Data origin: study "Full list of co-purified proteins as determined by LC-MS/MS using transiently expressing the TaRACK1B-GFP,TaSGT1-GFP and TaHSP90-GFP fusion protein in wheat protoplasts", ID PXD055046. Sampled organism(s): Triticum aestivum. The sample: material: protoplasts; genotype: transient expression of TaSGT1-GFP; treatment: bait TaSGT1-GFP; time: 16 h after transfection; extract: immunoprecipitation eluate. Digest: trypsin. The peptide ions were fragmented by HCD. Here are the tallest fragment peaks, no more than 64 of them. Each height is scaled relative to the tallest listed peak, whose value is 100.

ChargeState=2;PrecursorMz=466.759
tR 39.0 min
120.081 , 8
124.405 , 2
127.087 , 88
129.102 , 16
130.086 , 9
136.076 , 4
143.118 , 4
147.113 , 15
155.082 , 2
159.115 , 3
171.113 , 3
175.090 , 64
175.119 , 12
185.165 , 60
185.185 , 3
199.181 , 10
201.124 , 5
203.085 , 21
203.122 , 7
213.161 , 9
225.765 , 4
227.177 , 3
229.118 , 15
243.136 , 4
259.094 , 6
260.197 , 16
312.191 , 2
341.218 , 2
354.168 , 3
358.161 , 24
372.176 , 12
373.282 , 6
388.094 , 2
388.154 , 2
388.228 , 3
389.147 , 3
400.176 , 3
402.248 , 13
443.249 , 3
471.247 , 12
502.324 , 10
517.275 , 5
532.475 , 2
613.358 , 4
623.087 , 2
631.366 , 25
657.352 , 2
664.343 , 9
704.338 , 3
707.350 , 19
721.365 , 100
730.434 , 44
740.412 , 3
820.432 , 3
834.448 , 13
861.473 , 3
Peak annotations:
a2: 175.09
y6: 730.43
y5: 631.37
int(VEE): 358.16
b2: 203.09
y1-H2O: 129.10
y2: 260.20
y1: 147.11
int(VEEL): 471.25
int(EEL): 372.18
y4: 502.32
y1-NH3: 130.09
y3: 373.28
y5-H2O: 613.36
int(EEL-H2O): 354.17
y7: 861.47
Assignment: AMVEELLK, probability 99%
PTMs: none
Chemical formula: C41H73N9O13S
Calculated mass: 931.5049 Da
Intensity explained: 39%
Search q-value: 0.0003
Stretches of unproven order: none